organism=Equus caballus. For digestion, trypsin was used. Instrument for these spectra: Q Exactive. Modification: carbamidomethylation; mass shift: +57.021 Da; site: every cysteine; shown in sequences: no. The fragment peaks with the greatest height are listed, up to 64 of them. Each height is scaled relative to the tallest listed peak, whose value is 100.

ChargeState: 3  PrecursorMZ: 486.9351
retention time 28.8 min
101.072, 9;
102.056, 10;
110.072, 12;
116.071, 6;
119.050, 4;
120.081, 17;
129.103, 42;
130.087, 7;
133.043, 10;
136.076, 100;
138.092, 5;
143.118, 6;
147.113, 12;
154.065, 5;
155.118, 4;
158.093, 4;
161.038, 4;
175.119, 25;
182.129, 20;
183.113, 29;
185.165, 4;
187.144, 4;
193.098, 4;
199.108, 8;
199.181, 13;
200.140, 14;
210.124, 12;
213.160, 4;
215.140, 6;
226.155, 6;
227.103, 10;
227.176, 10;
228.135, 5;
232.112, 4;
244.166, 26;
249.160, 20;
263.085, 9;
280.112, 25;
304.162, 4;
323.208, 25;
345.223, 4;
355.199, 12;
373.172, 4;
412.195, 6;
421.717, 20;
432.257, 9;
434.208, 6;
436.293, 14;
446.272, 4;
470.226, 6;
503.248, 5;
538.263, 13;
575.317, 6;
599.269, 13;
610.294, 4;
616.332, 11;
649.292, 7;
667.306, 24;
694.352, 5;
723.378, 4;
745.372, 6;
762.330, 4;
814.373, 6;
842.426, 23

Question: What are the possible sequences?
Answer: QVLLYPEKDEPK, high, 99%

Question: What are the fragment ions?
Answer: a1 at 101.072 | imm(E) at 102.056 | y1-H2O at 129.103 | y1-NH3 at 130.087 | imm(Y) at 136.076 | y1 at 147.113 | int. VL-CO at 185.165 | int. PE-CO at 199.108 | int. LL-CO at 199.181 | a2 at 200.140 | b2-H2O at 210.124 | int. VL at 213.160 | y2-H2O at 226.155 | int. PE at 227.103 | int. LL at 227.176 | b2 at 228.135 | y2 at 244.166 | b3-H2O at 323.208 | y3-H2O at 355.199 | int. EKD at 373.172 | y7++ at 421.717 | b4-H2O at 436.293 | y4-H2O at 470.226 | y8++ at 503.248 | int. PEKDE at 599.269 | y5 at 616.332 | y6 at 745.372 | y7 at 842.426

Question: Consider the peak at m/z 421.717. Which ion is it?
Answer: The signal at m/z 421.717 is annotated y7++: the last 7 residues (PEKDEPK), charge 2+.

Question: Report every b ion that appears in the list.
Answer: b2.

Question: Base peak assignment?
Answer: The ion observed at m/z 136.076 is imm(Y). It represents the immonium ion of tyrosine.